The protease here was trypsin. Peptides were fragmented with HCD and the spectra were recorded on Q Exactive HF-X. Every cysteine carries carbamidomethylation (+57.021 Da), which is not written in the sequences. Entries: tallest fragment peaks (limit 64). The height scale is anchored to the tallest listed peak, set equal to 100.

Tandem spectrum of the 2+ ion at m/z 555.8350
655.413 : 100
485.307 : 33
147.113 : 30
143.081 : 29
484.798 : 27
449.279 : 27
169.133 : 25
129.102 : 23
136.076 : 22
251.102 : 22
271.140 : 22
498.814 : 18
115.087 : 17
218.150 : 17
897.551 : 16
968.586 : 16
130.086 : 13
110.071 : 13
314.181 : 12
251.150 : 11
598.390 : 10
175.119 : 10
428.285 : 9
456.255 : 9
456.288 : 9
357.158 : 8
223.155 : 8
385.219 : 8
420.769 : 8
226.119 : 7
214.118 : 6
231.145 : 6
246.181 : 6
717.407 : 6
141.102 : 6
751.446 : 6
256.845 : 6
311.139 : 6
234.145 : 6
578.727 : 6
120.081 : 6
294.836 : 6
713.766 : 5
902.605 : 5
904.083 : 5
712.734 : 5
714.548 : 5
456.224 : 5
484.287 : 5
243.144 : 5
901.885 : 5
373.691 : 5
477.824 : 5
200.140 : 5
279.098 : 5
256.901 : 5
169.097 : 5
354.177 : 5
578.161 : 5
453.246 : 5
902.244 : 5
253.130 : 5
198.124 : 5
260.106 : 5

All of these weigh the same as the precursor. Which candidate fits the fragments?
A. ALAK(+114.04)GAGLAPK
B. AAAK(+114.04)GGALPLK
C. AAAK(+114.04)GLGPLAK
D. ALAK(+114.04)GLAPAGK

Select C (AAAK(+114.04)GLGPLAK). Matched ions (b and y): 3 for A, 10 for B, 13 for C and 1 for D.

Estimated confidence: confident, 99%
Annotation: 147.113: y1 | 218.150: y2 | 428.285: y4 | 485.307: y5 | 598.390: y6 | 655.413: y7 | 897.551: y8 | 449.279: y8++ | 968.586: y9 | 484.798: y9++ | 143.081: b2 | 214.118: b3 | 456.255: b4 | 129.102: y1-H2O | 130.086: y1-NH3 | 200.140: y2-H2O | 115.087: a2 | 314.181: int. AK(+114.04) | 385.219: int. AAK(+114.04) | 484.287: int. AK(+114.04)GL